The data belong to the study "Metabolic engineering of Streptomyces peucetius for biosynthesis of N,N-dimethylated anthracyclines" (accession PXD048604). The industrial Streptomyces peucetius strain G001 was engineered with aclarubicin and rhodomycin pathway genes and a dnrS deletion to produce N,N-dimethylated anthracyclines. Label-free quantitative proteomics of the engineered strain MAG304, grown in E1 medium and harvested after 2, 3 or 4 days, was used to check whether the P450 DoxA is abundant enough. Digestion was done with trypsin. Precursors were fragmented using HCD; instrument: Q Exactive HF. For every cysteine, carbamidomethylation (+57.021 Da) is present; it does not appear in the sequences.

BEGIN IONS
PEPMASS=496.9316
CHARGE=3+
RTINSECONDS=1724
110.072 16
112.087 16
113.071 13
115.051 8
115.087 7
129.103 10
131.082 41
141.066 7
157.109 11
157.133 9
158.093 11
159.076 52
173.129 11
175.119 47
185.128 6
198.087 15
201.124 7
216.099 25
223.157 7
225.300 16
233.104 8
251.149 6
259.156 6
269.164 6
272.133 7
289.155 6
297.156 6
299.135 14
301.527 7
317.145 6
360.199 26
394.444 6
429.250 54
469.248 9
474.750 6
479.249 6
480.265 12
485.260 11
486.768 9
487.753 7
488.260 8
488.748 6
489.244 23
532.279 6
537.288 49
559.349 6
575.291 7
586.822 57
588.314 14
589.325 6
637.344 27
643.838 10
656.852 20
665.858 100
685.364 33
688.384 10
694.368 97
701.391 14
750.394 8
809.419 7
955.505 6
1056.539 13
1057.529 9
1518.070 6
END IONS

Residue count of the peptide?
Number of residues: 14.

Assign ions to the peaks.
175.119 y1 | 360.199 y3 | 489.244 y4 | 588.314 y5 | 701.391 y6 | 429.250 y7(2+) | 486.768 y8(2+) | 537.288 y9(2+) | 586.822 y10(2+) | 637.344 y11(2+) | 665.858 y12(2+) | 694.368 y13(2+) | 159.076 b2 | 216.099 b3 | 317.145 b4 | 157.109 y1-H2O | 158.093 y1-NH3 | 272.133 y2-NH3 | 955.505 y8-NH3 | 1056.539 y9-NH3 | 656.852 y12-H2O(2+) | 685.364 y13-H2O(2+) | 141.066 b2-H2O | 198.087 b3-H2O | 299.135 b4-H2O | 131.082 a2 | 115.051 internal-GG | 173.129 internal-TV-CO | 201.124 internal-TV | 112.087 immonium R-NH3

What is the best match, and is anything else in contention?
TGGTVTDRLVEANR 99%

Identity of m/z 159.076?
The ion observed at m/z 159.076 is b2. It represents the first 2 residues (TG), charge 1+.

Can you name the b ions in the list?
b2, b3 and b4.

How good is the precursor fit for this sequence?
That is an error of +2.5 ppm, since the calculated m/z is 496.9303.

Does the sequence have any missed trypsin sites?
1, namely after R8.